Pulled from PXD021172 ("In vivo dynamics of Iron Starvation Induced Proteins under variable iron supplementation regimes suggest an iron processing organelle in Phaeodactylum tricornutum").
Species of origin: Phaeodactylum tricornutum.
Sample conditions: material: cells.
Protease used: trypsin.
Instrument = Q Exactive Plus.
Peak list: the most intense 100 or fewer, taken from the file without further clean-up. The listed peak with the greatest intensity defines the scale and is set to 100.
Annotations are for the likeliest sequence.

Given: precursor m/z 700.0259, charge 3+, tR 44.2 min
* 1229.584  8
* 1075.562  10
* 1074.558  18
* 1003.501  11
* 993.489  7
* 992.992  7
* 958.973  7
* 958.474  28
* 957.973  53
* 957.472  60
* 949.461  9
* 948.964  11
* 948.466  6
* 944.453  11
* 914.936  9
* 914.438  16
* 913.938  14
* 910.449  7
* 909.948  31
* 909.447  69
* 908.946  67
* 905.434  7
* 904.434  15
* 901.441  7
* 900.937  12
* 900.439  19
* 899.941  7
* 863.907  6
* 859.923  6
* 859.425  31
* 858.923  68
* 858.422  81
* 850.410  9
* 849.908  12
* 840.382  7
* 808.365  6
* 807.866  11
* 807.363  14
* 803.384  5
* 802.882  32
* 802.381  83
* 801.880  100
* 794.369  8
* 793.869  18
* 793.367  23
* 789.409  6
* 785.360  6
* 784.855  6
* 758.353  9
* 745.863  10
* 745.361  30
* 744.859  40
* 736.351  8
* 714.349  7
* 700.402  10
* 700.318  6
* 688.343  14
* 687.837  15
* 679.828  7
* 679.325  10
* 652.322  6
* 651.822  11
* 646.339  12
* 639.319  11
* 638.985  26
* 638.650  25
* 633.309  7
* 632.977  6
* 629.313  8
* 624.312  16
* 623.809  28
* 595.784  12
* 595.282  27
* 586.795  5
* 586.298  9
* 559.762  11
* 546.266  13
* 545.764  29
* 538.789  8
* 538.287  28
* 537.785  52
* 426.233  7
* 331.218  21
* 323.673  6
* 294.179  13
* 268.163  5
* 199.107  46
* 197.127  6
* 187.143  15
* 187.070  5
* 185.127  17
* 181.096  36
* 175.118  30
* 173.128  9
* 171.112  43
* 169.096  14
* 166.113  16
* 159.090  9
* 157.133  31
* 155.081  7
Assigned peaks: 175.118 y1, 331.218 y2, 166.113 y2(2+), 646.339 y4, 323.673 y4(2+), 1074.558 y8, 537.785 y8(2+), 623.809 y10(2+), 687.837 y11(2+), 744.859 y12(2+), 801.880 y13(2+), 858.422 y14(2+), 908.946 y15(2+), 957.472 y16(2+), 638.650 y16(3+), 992.992 y17(2+), 185.127 b2, 629.313 y4-NH3, 758.353 y5-NH3, 944.453 y7-NH3, 586.298 y9-H2O(2+), 1229.584 y10-NH3, 679.325 y11-NH3(2+), 736.351 y12-NH3(2+), 793.367 y13-NH3(2+), 849.908 y14-NH3(2+), 899.941 y15-H2O(2+), 900.439 y15-NH3(2+), 948.466 y16-H2O(2+), 948.964 y16-NH3(2+), 157.133 a2, 169.096 int(AP), 171.112 int(PT-CO), 181.096 int(PT-H2O), 199.107 int(PT), 426.233 int(PTIN), 159.090 W immonium, 538.287 y8(2+) isotope, 538.789 y8(2+) 2nd isotope, 586.795 y9-H2O(2+) isotope, 624.312 y10(2+) isotope, 638.985 y16(3+) isotope, 639.319 y16(3+) 2nd isotope, 679.828 y11-NH3(2+) isotope, 688.343 y11(2+) isotope, 745.361 y12(2+) isotope, 745.863 y12(2+) 2nd isotope, 793.869 y13-NH3(2+) isotope, 794.369 y13-NH3(2+) 2nd isotope, 802.381 y13(2+) isotope, 802.882 y13(2+) 2nd isotope, 803.384 y13(2+) 3rd isotope, 850.410 y14-NH3(2+) isotope, 858.923 y14(2+) isotope, 859.425 y14(2+) 2nd isotope, 859.923 y14(2+) 3rd isotope, 900.937 y15-NH3(2+) isotope, 901.441 y15-NH3(2+) 2nd isotope, 909.447 y15(2+) isotope, 909.948 y15(2+) 2nd isotope, 910.449 y15(2+) 3rd isotope, 949.461 y16-NH3(2+) isotope, 957.973 y16(2+) isotope, 958.474 y16(2+) 2nd isotope, 958.973 y16(2+) 3rd isotope, 993.489 y17(2+) isotope, 1075.562 y8 isotope
Suggested sequence: IAPTINNQGDISVEWERR [99%]
Elemental formula: C90H144N28O30 | Theoretical neutral mass: 2097.0603 Da | Error: -2.1 ppm | Share of listed intensity explained: 82% | Bond coverage: 12 of 17 | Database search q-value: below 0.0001 | Source protein: Gfo/Idh/MocA-like oxidoreductase N-terminal domain-containing protein (PHATRDRAFT_49287, B7GA38) | Taxon: Phaeodactylum tricornutum